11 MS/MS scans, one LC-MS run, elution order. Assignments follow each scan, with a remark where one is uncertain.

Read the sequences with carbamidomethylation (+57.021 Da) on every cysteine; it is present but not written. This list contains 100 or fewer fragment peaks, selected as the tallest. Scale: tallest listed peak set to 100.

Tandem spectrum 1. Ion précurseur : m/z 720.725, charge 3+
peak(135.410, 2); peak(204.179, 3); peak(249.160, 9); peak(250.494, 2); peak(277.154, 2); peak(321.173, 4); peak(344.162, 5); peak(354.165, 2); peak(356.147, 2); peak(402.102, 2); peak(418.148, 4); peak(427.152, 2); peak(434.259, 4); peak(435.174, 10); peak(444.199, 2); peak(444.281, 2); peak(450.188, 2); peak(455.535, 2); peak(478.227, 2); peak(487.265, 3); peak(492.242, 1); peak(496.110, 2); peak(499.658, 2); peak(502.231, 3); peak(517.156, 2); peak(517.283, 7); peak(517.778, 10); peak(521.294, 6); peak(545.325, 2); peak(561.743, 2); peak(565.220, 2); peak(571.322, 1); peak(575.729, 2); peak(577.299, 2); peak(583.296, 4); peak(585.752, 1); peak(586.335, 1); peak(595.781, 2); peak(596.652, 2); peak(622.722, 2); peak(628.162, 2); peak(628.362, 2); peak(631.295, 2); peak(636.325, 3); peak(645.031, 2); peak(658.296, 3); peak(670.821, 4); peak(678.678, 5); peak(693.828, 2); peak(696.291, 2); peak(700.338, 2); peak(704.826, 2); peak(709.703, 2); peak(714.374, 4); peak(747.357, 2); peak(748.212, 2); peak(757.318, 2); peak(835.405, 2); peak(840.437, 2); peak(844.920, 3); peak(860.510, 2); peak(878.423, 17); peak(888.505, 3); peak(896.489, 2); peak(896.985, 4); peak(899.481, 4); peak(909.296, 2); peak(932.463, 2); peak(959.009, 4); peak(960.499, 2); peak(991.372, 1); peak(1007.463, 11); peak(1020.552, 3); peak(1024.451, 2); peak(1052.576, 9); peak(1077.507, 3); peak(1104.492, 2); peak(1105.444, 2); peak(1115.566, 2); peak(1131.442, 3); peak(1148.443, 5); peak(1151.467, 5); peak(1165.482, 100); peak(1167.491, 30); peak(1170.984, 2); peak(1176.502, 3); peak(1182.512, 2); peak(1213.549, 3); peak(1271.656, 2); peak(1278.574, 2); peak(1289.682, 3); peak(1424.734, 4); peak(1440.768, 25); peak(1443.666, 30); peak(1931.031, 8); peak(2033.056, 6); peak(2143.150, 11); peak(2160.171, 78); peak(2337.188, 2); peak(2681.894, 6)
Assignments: b4 (444.281), b5 (545.325), y10++ (571.322), b6-H2O (628.362), a8 (860.510), b8 (888.505), y8 (899.481), b17++ (959.009), b10-H2O (1115.566), y17 (1931.031), parent (2160.171)
Best candidate: KTITTTEIMNKPEETAKPK
Confidence in the match: 90%
Cleavages seen: 7 of 18
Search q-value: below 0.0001

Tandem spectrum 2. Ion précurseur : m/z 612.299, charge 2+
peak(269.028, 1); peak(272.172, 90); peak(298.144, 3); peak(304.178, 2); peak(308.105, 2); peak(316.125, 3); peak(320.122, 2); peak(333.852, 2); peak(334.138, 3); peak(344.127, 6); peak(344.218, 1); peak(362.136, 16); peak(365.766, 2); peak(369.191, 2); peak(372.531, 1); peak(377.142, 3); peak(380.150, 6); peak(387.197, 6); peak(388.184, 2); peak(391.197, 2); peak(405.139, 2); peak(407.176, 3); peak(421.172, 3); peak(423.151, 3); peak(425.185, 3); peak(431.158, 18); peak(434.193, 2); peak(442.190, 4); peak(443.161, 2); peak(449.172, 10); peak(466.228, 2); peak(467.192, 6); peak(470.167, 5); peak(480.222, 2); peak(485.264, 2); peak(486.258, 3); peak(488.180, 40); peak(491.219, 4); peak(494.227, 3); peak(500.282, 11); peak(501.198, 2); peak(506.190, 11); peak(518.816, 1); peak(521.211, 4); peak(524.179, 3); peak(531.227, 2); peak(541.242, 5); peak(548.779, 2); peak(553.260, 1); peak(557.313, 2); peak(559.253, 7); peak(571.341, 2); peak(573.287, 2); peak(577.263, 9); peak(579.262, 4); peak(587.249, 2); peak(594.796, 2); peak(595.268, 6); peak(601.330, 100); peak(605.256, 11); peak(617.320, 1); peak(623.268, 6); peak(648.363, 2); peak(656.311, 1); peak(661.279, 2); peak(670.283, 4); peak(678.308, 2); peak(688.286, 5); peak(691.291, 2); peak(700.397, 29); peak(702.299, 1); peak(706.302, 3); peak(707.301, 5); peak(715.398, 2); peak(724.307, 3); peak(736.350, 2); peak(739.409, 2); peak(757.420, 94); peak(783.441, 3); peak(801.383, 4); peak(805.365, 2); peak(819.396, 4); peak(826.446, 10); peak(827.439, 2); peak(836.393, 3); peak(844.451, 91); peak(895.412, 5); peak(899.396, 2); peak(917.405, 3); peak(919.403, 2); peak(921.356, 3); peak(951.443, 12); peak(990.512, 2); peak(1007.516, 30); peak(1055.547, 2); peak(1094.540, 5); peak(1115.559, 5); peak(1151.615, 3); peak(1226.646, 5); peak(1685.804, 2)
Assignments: y2 (272.172), b3-H2O (362.136), y3-H2O (369.191), b3 (380.150), y3 (387.197), b4-H2O (449.172), y4 (500.282), b5-H2O (506.190), a6 (595.268), y5 (601.330), b6-H2O (605.256), b6 (623.268), y6 (700.397), b7-H2O (706.302), b7 (724.307), y7-H2O (739.409), y7 (757.420), b8-H2O (819.396), y8-H2O (826.446), y8 (844.451), y9 (1007.516), y10 (1094.540)
Best candidate: ESYSGVTLDPR
Confidence in the match: 99%
Cleavages seen: 9 of 10
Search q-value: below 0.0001

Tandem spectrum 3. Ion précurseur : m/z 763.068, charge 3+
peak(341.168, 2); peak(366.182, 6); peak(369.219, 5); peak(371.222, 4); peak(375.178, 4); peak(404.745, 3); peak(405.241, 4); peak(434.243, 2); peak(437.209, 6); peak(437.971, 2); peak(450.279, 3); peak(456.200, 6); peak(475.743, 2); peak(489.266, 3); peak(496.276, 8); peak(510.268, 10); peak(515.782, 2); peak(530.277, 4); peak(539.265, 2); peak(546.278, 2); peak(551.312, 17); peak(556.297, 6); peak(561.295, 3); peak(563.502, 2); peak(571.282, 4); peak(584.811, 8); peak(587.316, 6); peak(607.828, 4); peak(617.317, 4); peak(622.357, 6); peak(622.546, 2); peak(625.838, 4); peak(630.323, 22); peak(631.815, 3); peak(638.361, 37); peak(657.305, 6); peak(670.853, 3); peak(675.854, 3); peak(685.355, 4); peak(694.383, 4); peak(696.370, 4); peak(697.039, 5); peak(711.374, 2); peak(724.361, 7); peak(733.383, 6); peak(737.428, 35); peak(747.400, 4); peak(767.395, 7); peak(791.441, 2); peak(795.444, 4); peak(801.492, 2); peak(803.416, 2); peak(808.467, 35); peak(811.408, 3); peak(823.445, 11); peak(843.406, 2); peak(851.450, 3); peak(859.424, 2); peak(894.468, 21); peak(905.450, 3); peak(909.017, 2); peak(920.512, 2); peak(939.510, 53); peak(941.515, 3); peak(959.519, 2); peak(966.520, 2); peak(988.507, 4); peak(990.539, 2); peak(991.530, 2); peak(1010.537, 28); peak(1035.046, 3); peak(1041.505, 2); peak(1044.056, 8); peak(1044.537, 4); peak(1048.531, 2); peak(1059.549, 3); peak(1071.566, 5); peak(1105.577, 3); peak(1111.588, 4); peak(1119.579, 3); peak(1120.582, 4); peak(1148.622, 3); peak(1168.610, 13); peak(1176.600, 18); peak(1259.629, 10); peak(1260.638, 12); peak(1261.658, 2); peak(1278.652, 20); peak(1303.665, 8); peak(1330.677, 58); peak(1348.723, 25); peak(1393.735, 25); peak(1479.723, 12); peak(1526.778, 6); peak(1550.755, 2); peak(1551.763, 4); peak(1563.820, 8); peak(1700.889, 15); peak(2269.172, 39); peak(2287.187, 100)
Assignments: y6++ (369.219), y7++ (404.745), y3 (450.279), b5-H2O (456.200), y10++ (556.297), y11++ (584.811), b13-H2O++ (630.323), y5 (638.361), a7 (696.370), b7 (724.361), y6 (737.428), y7-NH3 (791.441), y7 (808.467), b8 (823.445), b9 (894.468), y8 (939.510), b10 (991.530), y9 (1010.537), y20-H2O++ (1035.046), y20++ (1044.056), y10 (1111.588), b11 (1119.579), b11 isotope (1120.582), y11 (1168.610), b12 (1176.600), b13-H2O (1259.629), b13-NH3 (1260.638), y12-H2O (1278.652), b14-H2O (1330.677), y13 (1393.735), b15 (1479.723), b16 (1550.755), y15 (1563.820), y16 (1700.889), parent (2287.187)
Best candidate: AEATTLHVAPQGTAMAVSTFRK
Confidence in the match: 99%
Cleavages seen: 14 of 21
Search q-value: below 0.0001

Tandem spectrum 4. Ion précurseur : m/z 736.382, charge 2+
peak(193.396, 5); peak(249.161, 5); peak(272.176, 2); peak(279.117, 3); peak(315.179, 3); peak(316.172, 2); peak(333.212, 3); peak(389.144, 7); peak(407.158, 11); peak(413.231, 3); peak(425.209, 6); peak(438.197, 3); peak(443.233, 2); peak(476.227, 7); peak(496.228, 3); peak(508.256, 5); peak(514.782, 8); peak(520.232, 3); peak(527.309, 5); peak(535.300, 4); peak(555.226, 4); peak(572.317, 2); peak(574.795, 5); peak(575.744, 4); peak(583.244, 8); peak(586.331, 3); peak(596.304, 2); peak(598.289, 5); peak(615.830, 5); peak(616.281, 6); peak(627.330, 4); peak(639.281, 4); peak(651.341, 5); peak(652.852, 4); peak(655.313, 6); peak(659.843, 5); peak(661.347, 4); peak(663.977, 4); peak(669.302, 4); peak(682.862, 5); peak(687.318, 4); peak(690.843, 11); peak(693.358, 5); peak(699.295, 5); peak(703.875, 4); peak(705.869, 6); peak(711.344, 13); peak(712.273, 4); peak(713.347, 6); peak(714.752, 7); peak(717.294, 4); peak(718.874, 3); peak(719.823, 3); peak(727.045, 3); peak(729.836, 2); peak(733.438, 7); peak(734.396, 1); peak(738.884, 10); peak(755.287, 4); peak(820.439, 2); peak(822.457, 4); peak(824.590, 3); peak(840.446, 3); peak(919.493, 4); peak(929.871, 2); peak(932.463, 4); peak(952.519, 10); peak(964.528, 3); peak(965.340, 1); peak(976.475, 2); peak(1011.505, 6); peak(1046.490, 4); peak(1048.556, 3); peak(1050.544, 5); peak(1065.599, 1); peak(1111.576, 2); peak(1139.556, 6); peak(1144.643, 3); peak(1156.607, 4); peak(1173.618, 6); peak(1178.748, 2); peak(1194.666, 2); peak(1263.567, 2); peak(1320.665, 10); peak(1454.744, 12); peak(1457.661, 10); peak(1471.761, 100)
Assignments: y2-H2O (315.179), b3-H2O (389.144), b3 (407.158), y3-H2O (443.233), b4 (520.232), b5-NH3 (616.281), y5 (711.344), y7 (952.519), b8 (1011.505), y8-NH3 (1048.556), y8 (1065.599), a9 (1111.576), b9 (1139.556), y9 (1194.666)
Best candidate: YNELLKSYQWK
Confidence in the match: 90%
Cleavages seen: 6 of 10
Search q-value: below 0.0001

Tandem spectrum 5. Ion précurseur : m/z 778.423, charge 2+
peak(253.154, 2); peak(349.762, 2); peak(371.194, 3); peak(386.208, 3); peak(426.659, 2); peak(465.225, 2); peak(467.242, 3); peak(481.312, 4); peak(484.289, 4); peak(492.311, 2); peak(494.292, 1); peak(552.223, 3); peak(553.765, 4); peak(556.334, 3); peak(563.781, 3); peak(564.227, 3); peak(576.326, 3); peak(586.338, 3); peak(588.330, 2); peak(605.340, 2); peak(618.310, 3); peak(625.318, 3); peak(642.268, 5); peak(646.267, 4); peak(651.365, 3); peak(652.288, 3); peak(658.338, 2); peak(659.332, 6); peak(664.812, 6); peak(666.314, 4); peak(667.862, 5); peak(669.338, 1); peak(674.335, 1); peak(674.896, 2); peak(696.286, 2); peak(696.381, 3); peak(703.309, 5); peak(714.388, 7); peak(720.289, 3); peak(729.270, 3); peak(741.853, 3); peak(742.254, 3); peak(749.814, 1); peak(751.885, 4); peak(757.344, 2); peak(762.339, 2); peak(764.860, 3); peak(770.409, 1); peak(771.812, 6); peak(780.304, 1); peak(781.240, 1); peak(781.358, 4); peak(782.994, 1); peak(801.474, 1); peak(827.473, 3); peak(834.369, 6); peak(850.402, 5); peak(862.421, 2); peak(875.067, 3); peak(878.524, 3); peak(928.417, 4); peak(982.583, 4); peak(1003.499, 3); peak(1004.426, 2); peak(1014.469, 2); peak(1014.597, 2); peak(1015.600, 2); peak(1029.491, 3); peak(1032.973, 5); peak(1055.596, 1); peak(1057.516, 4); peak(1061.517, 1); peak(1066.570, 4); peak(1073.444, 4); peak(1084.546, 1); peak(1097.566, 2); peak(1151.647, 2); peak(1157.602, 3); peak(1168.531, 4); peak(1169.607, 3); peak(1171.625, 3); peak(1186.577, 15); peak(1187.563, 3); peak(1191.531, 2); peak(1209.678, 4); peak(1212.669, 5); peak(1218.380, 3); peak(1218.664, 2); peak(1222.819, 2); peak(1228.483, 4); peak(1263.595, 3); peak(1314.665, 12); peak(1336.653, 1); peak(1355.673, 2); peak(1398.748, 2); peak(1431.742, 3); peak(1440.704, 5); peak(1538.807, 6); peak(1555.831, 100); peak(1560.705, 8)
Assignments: b4-H2O (481.312), y5 (669.338), b9-H2O (982.583), y9 (1057.516), y10-H2O (1168.531), y10 (1186.577), b11 (1218.664), y11 (1314.665), parent (1555.831)
Best candidate: KLKEGMLSIMSYR
Confidence in the match: 90%
Cleavages seen: 5 of 12
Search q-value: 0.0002

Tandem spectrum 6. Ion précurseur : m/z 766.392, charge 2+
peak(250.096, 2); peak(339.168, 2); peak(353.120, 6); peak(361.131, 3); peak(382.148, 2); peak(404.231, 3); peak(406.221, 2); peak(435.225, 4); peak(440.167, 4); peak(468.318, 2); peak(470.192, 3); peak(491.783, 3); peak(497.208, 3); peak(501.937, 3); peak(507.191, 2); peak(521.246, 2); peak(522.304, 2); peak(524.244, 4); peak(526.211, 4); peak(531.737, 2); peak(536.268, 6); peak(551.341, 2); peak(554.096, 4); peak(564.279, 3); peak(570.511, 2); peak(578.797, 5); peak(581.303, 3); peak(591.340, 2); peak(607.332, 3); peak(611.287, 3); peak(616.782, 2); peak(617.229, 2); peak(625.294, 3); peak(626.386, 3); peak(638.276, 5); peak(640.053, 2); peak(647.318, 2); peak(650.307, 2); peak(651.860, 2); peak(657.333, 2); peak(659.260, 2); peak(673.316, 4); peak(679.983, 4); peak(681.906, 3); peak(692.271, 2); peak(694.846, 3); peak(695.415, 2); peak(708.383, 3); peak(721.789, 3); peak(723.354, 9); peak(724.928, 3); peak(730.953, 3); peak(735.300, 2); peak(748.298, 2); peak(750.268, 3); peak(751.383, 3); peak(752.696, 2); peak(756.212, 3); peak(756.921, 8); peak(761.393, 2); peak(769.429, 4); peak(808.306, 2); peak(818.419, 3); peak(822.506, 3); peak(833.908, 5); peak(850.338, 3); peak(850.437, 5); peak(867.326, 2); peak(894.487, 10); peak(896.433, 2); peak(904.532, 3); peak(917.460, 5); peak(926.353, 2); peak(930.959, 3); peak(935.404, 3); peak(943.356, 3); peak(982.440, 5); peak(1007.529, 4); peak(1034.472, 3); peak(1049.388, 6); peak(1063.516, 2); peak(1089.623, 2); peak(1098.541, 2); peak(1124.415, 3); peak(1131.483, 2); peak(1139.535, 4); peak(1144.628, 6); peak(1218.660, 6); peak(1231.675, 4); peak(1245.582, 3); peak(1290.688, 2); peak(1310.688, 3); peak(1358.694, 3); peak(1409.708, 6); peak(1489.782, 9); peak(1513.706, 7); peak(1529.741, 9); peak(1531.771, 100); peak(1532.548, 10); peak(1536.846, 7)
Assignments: b5-H2O (507.191), y11-H2O++ (607.332), b6 (638.276), y12++ (651.860), b7 (751.383), b8 (850.437), y8 (894.487), b10 (1098.541), y10 (1144.628), y11 (1231.675), parent (1531.771)
Best candidate: NDASHLLVFTTDAK
Confidence in the match: 90%
Cleavages seen: 7 of 13
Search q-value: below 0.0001

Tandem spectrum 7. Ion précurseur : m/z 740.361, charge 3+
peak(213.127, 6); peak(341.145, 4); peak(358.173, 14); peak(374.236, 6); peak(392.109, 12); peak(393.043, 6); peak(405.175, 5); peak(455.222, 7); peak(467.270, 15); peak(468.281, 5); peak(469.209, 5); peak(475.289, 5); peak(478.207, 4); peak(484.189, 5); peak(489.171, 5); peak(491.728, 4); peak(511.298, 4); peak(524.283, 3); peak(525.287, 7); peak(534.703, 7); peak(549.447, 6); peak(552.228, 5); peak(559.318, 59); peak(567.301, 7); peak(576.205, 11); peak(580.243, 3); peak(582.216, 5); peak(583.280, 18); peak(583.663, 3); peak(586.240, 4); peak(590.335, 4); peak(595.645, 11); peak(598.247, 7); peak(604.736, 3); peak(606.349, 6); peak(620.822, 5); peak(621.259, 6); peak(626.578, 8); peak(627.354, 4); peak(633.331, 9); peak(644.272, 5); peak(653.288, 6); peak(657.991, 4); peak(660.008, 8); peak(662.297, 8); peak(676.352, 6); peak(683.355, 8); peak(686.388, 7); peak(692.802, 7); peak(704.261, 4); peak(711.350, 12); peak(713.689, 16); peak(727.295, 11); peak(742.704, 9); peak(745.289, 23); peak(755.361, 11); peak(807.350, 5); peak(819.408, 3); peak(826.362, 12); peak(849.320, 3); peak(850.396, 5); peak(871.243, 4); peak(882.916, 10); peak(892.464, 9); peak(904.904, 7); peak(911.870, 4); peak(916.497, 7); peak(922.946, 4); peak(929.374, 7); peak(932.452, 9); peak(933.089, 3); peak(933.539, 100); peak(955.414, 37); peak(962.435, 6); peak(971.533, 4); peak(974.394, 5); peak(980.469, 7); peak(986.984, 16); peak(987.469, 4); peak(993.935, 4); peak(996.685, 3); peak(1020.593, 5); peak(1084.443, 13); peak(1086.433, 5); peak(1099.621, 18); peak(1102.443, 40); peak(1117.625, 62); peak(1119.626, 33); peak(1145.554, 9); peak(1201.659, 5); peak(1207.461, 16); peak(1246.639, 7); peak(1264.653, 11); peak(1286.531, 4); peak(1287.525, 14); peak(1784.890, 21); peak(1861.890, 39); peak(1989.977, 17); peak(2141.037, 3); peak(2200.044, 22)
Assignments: b7-NH3++ (405.175), b8-H2O++ (469.209), b8++ (478.207), y9-H2O++ (559.318), y5-H2O (627.354), b6 (711.350), y13-H2O++ (819.408), b7 (826.362), b8 (955.414), y8 (1020.593), b9 (1084.443), y9-H2O (1117.625), y10-H2O (1246.639), y10 (1264.653)
Best candidate: SQKGYFDEEDVLYNISRR
Confidence in the match: 90%
Cleavages seen: 5 of 17
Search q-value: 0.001

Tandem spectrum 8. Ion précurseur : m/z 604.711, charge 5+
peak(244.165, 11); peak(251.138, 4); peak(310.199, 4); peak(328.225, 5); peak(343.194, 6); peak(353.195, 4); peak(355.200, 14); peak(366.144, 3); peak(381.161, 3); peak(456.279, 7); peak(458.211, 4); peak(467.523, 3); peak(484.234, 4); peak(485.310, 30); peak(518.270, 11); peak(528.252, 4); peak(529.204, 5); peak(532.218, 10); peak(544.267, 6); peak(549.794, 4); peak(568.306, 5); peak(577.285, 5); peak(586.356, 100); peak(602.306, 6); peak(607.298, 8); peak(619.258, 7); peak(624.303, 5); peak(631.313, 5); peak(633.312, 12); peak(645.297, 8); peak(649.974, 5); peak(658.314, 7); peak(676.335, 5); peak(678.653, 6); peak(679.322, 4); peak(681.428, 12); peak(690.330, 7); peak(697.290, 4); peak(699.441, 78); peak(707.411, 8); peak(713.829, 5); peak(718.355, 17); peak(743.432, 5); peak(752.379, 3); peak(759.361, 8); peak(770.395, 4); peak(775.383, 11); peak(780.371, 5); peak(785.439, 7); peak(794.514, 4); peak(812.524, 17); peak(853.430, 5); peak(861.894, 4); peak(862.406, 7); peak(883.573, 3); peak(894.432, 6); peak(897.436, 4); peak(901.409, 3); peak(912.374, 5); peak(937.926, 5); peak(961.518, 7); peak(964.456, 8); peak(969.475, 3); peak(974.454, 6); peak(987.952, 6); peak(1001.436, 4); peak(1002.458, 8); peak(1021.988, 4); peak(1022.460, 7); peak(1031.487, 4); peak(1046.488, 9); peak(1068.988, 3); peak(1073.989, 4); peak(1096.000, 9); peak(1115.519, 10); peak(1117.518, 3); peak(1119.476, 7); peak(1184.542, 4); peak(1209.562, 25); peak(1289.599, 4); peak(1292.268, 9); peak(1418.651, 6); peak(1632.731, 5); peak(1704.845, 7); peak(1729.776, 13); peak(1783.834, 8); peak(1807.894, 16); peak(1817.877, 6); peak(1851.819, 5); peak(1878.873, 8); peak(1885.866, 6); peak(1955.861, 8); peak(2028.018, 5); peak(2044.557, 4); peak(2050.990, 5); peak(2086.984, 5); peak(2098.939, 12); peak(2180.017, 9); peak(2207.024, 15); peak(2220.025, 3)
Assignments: y2 (244.165), internal-ILT (328.225), y3-NH3 (355.200), internal-LTIQ (456.279), y4 (485.310), internal-NKFQ (518.270), y5 (586.356), b12++ (645.297), y6-H2O (681.428), y6 (699.441), y7-H2O (794.514), y7 (812.524), y8 (883.573), a9 (974.454), b9 (1002.458), b19++ (1068.988), b20-NH3++ (1096.000), b10 (1115.519), b11-H2O (1184.542), b12 (1289.599), b13 (1418.651)
Best candidate: FSYSSGHVHLSSENKFQNSAILTIQPK
Confidence in the match: 90%
Cleavages seen: 10 of 26
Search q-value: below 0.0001

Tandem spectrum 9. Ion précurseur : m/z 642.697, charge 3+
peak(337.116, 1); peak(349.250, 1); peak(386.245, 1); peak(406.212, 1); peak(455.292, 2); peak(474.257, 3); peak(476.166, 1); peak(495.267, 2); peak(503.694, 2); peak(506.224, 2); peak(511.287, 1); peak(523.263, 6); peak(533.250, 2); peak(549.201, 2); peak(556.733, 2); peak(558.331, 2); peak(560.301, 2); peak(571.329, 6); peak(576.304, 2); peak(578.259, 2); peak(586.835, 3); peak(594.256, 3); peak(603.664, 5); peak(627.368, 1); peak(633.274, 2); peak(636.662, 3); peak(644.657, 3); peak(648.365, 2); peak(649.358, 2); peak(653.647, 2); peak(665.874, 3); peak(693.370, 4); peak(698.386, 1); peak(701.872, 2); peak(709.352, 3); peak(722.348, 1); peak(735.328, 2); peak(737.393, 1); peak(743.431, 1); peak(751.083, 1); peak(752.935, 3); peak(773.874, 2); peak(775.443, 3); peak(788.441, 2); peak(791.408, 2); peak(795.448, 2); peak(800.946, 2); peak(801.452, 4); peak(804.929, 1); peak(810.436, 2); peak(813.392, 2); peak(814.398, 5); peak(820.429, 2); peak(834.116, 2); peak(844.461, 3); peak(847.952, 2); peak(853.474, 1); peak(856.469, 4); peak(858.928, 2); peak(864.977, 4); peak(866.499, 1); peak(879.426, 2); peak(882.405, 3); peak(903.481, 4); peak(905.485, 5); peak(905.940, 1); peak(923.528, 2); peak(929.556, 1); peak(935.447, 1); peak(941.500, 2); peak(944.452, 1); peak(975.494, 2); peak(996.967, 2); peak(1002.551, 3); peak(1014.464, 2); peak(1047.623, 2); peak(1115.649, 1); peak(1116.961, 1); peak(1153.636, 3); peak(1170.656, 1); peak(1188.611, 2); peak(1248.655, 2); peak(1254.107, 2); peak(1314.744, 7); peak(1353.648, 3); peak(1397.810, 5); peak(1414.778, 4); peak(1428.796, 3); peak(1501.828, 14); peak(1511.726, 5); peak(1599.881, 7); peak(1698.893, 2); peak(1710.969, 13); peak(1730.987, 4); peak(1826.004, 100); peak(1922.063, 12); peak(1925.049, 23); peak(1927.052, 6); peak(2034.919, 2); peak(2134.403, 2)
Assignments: y9++ (558.331), y10++ (586.835), b8-NH3 (737.393), y13++ (743.431), y9 (1115.649), y12 (1414.778)
Best candidate: AAGLQAEIGQVKQELSRK
Confidence in the match: 60%

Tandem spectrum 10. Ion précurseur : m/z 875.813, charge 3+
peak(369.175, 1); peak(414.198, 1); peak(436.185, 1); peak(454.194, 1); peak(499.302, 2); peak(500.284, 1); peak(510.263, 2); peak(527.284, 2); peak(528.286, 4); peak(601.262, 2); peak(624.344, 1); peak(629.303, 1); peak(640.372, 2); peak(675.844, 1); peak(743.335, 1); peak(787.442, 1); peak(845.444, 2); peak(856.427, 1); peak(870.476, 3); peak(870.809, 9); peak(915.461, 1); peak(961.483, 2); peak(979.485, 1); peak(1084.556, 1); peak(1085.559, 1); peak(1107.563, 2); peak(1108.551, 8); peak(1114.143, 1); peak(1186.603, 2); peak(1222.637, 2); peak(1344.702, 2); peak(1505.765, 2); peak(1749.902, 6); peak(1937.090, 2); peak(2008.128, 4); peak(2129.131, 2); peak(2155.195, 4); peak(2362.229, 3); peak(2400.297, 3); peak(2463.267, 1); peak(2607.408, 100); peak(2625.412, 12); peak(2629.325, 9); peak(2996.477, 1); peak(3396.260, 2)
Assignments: b5-NH3 (454.194), b6-NH3 (601.262), y11-NH3++ (624.344), b8-NH3 (743.335), b13-NH3 (1344.702), y17 (1937.090), y18 (2008.128), y19 (2155.195), b22-H2O (2362.229), y22 (2400.297), parent (2625.412)
Best candidate: QPSSAFAAFVKRAPSTWLTAYVVK
Confidence in the match: 60%

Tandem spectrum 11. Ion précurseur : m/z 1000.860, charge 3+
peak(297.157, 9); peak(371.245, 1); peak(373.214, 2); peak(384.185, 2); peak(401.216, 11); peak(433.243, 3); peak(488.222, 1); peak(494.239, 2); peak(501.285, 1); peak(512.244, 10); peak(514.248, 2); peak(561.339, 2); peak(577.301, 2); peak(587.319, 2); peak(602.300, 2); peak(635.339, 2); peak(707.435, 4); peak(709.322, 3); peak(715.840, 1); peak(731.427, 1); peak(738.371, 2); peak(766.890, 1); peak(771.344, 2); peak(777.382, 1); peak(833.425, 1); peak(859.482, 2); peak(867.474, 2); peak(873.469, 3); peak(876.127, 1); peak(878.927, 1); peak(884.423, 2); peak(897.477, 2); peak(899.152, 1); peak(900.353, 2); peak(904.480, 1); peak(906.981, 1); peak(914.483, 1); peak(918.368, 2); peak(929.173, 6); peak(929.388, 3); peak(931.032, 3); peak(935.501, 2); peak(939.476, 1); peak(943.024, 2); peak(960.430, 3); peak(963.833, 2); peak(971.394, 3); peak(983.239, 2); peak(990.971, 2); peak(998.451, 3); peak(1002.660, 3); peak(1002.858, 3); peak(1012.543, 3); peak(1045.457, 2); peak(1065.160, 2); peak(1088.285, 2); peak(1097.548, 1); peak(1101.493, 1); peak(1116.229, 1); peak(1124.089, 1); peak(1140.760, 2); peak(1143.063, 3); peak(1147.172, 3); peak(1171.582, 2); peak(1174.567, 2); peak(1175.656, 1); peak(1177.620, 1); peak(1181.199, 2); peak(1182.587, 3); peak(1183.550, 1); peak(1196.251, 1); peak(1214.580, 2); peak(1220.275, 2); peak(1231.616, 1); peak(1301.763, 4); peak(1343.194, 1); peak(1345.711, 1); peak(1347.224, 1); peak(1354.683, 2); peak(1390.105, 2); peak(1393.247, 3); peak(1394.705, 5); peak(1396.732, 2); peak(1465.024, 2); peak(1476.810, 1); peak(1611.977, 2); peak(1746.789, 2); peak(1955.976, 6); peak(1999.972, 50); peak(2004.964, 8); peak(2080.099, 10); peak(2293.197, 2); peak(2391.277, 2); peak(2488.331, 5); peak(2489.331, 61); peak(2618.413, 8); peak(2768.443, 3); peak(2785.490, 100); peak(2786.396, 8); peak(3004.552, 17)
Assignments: internal-QPA (297.157), b4 (384.185), internal-WIT (401.216), b5-H2O (494.239), b5 (512.244), y7 (859.482), y10 (1182.587), y25++ (1393.247), y12 (1396.732), y18 (2080.099), y20 (2293.197), y22 (2489.331), y25-NH3 (2768.443), y25 (2785.490)
Best candidate: SQPAQPVNVGLVDWITLAHDHYTIAVR
Confidence in the match: 90%
Cleavages seen: 8 of 26
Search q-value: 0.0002

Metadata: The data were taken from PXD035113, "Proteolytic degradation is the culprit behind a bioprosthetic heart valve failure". This one is from Homo sapiens. The study asks which factors drive structural valve deterioration of bioprosthetic heart valves fixed with ethylene glycol diglycidyl ether (EGDE) instead of glutaraldehyde. Proteomes of EGDE-treated bioprosthetic valves explanted because of structural valve deterioration were compared with native aortic valves excised for calcific aortic valve disease. enzyme=trypsin. MS used: maXis.